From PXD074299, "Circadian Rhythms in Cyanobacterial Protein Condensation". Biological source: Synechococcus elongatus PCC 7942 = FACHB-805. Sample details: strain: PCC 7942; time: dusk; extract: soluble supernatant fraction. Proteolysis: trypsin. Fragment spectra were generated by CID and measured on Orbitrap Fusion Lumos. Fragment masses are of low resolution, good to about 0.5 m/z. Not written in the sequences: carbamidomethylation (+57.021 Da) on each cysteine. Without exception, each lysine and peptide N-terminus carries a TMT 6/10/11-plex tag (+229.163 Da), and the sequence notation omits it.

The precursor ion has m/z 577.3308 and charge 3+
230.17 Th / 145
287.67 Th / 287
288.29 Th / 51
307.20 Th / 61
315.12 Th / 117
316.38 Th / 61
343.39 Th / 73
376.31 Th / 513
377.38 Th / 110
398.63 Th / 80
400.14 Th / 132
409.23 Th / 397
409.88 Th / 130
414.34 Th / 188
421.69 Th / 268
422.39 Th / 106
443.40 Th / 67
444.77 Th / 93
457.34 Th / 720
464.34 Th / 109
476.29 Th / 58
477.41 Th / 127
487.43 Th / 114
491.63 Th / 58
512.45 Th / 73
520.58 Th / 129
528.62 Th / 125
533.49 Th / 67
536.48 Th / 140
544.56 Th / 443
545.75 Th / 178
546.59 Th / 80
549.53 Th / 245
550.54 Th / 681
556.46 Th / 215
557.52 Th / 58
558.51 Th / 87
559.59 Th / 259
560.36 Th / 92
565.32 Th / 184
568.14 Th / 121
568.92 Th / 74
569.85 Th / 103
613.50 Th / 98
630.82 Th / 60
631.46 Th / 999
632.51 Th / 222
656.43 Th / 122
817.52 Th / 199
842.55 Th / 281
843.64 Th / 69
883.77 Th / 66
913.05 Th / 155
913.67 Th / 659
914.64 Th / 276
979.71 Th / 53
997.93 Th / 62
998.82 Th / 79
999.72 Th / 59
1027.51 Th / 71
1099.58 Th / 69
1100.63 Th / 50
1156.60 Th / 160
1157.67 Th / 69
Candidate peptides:
#1 IANAGWAWGPTK	0.99
PTMs: only the fixed ones; Monoisotopic mass: 1728.9717 Da; Precursor error: -0.7 ppm; Share of listed intensity explained: 61%; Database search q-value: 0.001; Precursor neutral mass: 1728.971 Da; Order not fixed by the main ion series: N3-G5
Labelled peaks: 376.31 is y1, 477.41 is y2, 631.46 is y4, 316.38 is y4(2+), 817.52 is y5, 409.23 is y5(2+), 444.77 is y6(2+), 343.39 is b1, 414.34 is b2, 656.43 is b5, 842.55 is b6, 421.69 is b6(2+), 913.67 is b7, 457.34 is b7(2+), 1099.58 is b8, 550.54 is b8(2+), 1156.60 is b9, 556.46 is y3-18, 613.50 is y4-18, 569.85 is b9-18(2+), 377.38 is y1 iso1, 557.52 is y3-18 iso1, 632.51 is y4 iso1, 843.64 is b6 iso1, 914.64 is b7 iso1, 1100.63 is b8 iso1, 1157.67 is b9 iso1